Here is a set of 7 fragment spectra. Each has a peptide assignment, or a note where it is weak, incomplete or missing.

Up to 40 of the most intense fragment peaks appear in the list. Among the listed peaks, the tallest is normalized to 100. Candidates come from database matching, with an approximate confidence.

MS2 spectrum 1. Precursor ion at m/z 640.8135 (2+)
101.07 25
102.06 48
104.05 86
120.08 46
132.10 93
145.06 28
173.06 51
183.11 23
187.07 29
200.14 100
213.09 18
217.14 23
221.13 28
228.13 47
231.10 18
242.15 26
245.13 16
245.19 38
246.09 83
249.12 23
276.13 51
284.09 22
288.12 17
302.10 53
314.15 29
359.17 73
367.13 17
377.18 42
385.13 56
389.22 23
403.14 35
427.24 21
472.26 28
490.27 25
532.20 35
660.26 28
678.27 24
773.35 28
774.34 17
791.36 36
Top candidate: DGETFQLMNLL
Assignment confidence: 0.99
Also possible: none
Explained peaks:
int NL-CO	200.14
y1	132.10
immonium M	104.05
int MN	246.09
int LMN	359.17
b4-H2O	385.13
b3	302.10
int FQ	276.13
b2	173.06
immonium E	102.06
int NL	228.13
immonium F	120.08
int TFQ	377.18
y2	245.19
b7	791.36
b5-H2O	532.20
b4	403.14
int GE	187.07
b7-H2O	773.35
y4-H2O	472.26
b6-H2O	660.26
int TF-CO	221.13
a2	145.06
int QL	242.15
y4	490.27
immonium Q	101.07
b6	678.27
int FQL	389.22
int TF	249.12
int LM-CO	217.14
b3-H2O	284.09
int ET	231.10
int ET-H2O	213.09
b7-NH3	774.34
int GET	288.12
int LM	245.13

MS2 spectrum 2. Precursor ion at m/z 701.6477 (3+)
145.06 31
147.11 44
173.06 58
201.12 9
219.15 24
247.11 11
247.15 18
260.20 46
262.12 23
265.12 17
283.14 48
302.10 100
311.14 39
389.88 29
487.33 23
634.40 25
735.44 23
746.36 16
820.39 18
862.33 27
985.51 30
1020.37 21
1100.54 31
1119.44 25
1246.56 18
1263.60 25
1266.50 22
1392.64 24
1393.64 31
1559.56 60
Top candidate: DGEYFVEYDGGNTFNILK, carrying a sodium ion in place of a proton (+21.982 Da) at an undetermined site
Assignment confidence: 0.90
Also possible: none
Explained peaks:
b3	302.10
b2	173.06
int YF-CO	283.14
y2	260.20
y1	147.11
int YF	311.14
a2	145.06
y12 iso1	1393.64
y10	1100.54
y11	1263.60
y5	634.40
int FV-CO	219.15
y12	1392.64
y6	735.44
int FN	262.12
y4	487.33
int FV	247.15
y11-NH3	1246.56
y13^2+	746.36

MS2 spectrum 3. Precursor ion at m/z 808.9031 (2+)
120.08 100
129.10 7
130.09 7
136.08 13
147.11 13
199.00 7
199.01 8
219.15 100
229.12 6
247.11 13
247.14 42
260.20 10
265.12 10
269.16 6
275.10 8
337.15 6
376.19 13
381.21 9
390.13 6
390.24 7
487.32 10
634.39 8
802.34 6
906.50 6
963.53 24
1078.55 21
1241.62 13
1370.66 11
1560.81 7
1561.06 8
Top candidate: FVEYDGGNTFNILK
Assignment confidence: 0.99
Also possible: none
Explained peaks:
immonium F	120.08
a2	219.15
b2	247.14
y9	963.53
y10	1078.55
y1	147.11
immonium Y	136.08
b3	376.19
y11	1241.62
y12	1370.66
y4	487.32
y2	260.20
y5	634.39
y1-NH3	130.09
y1-H2O	129.10
y8	906.50
int VE	229.12

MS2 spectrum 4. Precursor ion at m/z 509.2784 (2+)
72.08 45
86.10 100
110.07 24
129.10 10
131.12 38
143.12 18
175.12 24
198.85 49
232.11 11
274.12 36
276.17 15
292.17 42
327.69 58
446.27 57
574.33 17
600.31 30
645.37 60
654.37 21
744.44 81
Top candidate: LC[Carbamidomethyl]VAQGITR
Assignment confidence: 0.75
Also possible: none
Explained peaks:
immonium L/I	86.10
y7	744.44
y6	645.37
y4	446.27
immonium V	72.08
b2	274.12
y1	175.12
y5	574.33
y2	276.17

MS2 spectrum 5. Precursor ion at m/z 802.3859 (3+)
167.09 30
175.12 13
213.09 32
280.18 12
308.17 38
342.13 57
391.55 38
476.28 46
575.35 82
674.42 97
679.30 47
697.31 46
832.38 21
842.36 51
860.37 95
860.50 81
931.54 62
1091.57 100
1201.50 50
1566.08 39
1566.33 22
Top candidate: H[Carbamidomethyl]IC[Carbamidomethyl]QTYPDEIC[Carbamidomethyl]AWVVVTTR
Assignment confidence: 0.45
Also possible: [Carbamidomethyl]-HIC[Carbamidomethyl]QTYPDEIC[Carbamidomethyl]AWVVVTTR 0.25
The doubt is over which residue is modified.
Explained peaks, assuming the first:
y9	1091.57
y6	674.42
b6	860.37
y5	575.35
y7	860.50
y8	931.54
int PDE	342.13
b6-H2O	842.36
b9	1201.50
b5-H2O	679.30
y4	476.28
b5	697.31
b2	308.17
int PD	213.09
a1	167.09
a6	832.38
y1	175.12
a2	280.18

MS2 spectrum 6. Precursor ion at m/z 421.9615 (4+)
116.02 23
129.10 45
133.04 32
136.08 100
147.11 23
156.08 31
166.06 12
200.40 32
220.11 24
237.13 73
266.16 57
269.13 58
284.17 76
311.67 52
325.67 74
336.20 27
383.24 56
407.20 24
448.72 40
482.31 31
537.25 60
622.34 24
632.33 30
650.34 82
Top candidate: ERHNLYTC[Carbamidomethyl]EVVHK
Assignment confidence: 0.99
Also possible: none
Explained peaks:
immonium Y	136.08
b5	650.34
y2	284.17
b5^2+	325.67
int VH	237.13
b4	537.25
b4^2+	269.13
y2-H2O	266.16
y3	383.24
y1-H2O	129.10
b7-H2O^2+	448.72
immonium C(cam)	133.04
y4	482.31
b5-H2O	632.33
int VVH	336.20
b6^2+	407.20
a5	622.34
y1	147.11

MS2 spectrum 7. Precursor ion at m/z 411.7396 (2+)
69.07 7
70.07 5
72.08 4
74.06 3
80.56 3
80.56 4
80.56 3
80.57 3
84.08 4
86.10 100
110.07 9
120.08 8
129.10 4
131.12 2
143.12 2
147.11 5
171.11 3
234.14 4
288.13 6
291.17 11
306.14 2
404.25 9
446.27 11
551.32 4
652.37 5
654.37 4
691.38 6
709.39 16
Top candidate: IGTFKEK
Assignment confidence: 0.85
Also possible: none
Explained peaks:
immonium L/I	86.10
y6	709.39
y3	404.25
immonium F	120.08
y6-H2O	691.38
int GTF-H2O	288.13
y5	652.37
y1	147.11
y4	551.32
y1-H2O	129.10
immonium K-NH3	84.08
b2	171.11
immonium T	74.06
a2	143.12
int GTF	306.14

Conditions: The sample is from Rattus norvegicus. Digestion of the proteins employed trypsin.